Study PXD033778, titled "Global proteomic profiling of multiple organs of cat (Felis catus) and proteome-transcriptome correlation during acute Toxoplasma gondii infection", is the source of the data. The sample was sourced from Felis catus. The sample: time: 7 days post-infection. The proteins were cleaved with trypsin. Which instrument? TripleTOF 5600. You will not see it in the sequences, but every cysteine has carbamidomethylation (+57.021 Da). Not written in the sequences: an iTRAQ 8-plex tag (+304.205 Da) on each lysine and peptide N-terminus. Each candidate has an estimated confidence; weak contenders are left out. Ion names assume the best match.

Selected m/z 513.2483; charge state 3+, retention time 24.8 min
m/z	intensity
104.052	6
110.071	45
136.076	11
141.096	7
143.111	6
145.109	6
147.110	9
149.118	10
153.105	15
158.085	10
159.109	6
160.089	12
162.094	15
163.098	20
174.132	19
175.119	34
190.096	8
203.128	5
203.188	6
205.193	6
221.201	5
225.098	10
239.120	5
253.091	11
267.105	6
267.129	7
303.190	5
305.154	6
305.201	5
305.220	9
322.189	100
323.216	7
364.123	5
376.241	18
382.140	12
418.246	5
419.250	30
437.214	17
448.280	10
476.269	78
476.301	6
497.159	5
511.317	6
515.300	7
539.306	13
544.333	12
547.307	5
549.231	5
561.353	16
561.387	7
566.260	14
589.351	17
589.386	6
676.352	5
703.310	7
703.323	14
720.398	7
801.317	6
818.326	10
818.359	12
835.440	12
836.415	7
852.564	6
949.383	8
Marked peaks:
175.119  y1 +R
322.189  y2 +F
437.214  y3 +D
566.260  y4 +E
703.310  y5 +H
818.359  y6 +D
949.383  y7 +M
419.250  b1 +N
476.269  b2 +G
589.351  b3 +L
720.398  b4 +M
835.440  b5 +D
549.231  y4-NH3
801.317  y6-NH3
448.280  a2
225.098  DH-CO internal
253.091  DH internal
497.159  DHED internal
104.052  imm M
110.071  imm H
Call: NGLMDHEDFR (prob. 99%)
Modified residues: only the fixed ones | Elemental formula: C58[13C]7H100N19[15N]O21S | Calculated monoisotopic mass: 1536.7298 Da | Mass error: -4.4 ppm | Explained intensity: 53% | Cleavages seen: 9 of 9 | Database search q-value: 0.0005 | Species: Felis catus | Order not fixed by the main ion series: none